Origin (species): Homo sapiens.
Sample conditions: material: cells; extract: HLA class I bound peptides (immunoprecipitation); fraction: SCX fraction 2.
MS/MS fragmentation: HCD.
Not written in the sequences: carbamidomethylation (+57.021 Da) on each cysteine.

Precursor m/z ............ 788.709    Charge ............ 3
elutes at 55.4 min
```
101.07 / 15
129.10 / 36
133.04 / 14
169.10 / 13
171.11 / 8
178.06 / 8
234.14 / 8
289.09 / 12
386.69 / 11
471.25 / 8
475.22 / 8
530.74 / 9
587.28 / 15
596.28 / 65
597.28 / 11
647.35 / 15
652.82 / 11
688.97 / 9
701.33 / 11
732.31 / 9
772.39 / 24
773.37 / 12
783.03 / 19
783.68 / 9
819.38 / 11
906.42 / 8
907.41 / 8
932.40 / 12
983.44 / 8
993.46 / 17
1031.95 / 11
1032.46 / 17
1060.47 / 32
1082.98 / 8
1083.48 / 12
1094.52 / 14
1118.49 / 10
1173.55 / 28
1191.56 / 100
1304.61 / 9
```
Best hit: KAEAATEACQLPTSSGDAGRESK
Confidence: 0.99
Monoisotopic mass: 2363.1023 Da
Bond coverage: 14 of 22
Fragment assignments: [(101.07, "imm. Q"), (129.10, "y1-H2O"), (133.04, "imm. C(cam)"), (234.14, "y2"), (289.09, "int CQ"), (386.69, "b8^2"), (471.25, "b5"), (530.74, "b10^2"), (587.28, "b11^2"), (596.28, "y12^2"), (647.35, "y6"), (652.82, "y13^2"), (701.33, "b7"), (772.39, "b8"), (773.37, "b15^2"), (783.03, "prec-NH3^3"), (819.38, "y8"), (906.42, "y9"), (907.41, "y9 13C"), (932.40, "b9"), (993.46, "y10"), (1060.47, "b10"), (1082.98, "y21^2"), (1083.48, "y21^2 13C"), (1094.52, "y11"), (1118.49, "y22^2"), (1173.55, "b11"), (1191.56, "y12"), (1304.61, "y13")]